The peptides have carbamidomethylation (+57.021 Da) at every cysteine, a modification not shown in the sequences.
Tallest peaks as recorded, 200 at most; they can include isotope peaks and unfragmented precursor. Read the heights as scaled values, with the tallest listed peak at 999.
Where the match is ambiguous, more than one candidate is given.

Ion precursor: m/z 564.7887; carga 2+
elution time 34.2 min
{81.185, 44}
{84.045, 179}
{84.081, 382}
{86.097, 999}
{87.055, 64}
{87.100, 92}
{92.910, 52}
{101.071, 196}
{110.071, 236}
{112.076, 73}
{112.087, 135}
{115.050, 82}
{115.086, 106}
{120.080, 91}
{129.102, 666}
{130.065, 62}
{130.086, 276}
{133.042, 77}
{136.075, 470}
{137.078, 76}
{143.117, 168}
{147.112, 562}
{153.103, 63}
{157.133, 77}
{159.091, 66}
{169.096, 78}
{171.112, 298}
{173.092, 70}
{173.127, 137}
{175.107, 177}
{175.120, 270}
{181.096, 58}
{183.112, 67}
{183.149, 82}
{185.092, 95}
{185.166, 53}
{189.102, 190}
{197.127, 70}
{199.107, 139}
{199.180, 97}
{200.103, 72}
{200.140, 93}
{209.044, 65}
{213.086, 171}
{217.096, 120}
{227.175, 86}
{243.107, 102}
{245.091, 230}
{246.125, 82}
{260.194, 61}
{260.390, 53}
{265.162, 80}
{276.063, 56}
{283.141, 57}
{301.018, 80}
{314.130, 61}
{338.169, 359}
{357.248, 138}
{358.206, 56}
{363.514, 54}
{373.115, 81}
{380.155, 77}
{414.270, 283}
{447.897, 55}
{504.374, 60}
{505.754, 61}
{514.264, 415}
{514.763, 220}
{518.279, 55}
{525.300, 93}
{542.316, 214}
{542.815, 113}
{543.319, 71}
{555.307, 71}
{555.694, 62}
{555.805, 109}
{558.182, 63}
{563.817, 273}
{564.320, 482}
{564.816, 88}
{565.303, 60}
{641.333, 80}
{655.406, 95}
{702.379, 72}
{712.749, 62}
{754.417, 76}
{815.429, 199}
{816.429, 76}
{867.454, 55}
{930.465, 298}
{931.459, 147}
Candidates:
  TPDCLQGPLK, probability 99%
Calculated monoisotopic mass: 1127.5645 Da
Precursor error: -1.5 ppm
Explained intensity: 47%
Bonds covered: 9 of 9
Source protein: Uncharacterized protein (NITMOv2_3056, A0A0K2GES9)
Location: 65-74
Species: Nitrospira moscoviensis
Precursor neutral mass: 1127.563 Da
Stretches of unproven order: none
Ions assigned: 84.045 (imm(Q-NH3)), 84.081 (imm(K-NH3)), 86.097 (imm(L/I)), 87.100 (imm(L/I) iso1), 101.071 (imm(Q)), 129.102 (y1-H2O), 130.086 (y1-NH3), 133.042 (imm(C(cam))), 147.112 (y1), 171.112 (a2), 181.096 (b2-H2O), 199.107 (b2), 260.194 (y2), 283.141 (internal QGP), 314.130 (b3), 357.248 (y3), 373.115 (internal PDC), 414.270 (y4), 505.754 (y9-NH3²⁺), 514.264 (y9²⁺), 514.763 (y9²⁺ iso1), 525.300 (y5-NH3), 542.316 (y5), 543.319 (y5 iso1), 655.406 (y6), 815.429 (y7), 816.429 (y7 iso1), 930.465 (y8)

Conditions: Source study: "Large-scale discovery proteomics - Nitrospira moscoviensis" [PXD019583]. The analysed material came from Nitrospira moscoviensis. Sample details: run type: fraction series; strain: M-1; genome: NZ_CP011801.1; material: cells; medium: NOB mineral salts medium with nitrite; setting: membrane bioreactor, steady state; extract: soluble protein fraction, high pH reversed-phase fractionated; fraction: high pH fraction 3. Proteins were proteolysed with trypsin. Spectra were acquired on Q Exactive.